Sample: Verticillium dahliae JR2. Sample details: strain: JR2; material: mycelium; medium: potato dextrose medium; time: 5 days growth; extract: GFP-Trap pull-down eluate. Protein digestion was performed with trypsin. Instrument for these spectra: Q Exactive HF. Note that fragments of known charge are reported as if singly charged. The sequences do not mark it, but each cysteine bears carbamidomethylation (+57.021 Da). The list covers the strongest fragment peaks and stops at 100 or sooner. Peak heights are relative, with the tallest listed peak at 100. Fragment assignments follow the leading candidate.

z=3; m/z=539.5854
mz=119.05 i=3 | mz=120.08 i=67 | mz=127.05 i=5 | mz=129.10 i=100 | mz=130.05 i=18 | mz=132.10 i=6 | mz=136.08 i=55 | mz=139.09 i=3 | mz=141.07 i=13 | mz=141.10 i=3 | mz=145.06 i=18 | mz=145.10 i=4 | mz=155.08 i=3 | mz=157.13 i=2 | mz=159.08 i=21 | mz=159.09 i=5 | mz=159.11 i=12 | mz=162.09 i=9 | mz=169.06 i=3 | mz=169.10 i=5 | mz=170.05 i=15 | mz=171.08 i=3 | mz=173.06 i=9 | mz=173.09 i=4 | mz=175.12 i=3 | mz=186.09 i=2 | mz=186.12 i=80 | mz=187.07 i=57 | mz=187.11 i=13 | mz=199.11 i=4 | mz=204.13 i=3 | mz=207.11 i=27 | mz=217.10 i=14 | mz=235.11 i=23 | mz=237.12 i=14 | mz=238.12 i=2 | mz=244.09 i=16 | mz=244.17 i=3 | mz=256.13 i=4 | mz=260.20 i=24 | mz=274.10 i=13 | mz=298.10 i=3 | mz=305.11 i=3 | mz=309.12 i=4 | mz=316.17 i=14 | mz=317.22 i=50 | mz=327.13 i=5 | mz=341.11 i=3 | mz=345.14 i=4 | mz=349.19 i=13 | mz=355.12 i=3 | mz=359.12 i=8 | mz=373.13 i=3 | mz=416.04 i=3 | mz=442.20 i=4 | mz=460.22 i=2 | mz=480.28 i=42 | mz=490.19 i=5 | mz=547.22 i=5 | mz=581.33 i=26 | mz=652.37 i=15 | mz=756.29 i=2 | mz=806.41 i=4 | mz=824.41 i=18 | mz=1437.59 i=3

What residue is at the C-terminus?
L/I = leucine or isoleucine.

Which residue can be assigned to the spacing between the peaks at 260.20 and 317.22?
The gap equals 57.02 and corresponds to glycine (G), which has a residue mass of 57.02.

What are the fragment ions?
y1 at 132.10 | y2 at 260.20 | y3 at 317.22 | y3++ at 159.11 | y4 at 480.28 | y5 at 581.33 | y6 at 652.37 | y8 at 824.41 | b2 at 235.11 | y8-H2O at 806.41 | b2-H2O at 217.10 | b3-H2O at 316.17 | b5-H2O at 460.22 | a2 at 207.11 | SG-H2O internal at 127.05 | SG internal at 145.06 | AT-CO internal at 145.10 | AT-H2O internal at 155.08 | GE-CO internal at 159.08 | GE-H2O internal at 169.06 | SV-H2O internal at 169.10 | GD internal at 173.06 | AT internal at 173.09 | GK internal at 186.12 | GE internal at 187.07 | SV internal at 187.11 | GEG internal at 244.09 | SGE internal at 274.10 | GDAT internal at 345.14 | YGK internal at 349.19 | GEGD internal at 359.12 | imm. F at 120.08 | imm. Y at 136.08

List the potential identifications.
1) FSVSGEGEGDATYGKL | 0.99

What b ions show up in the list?
b2.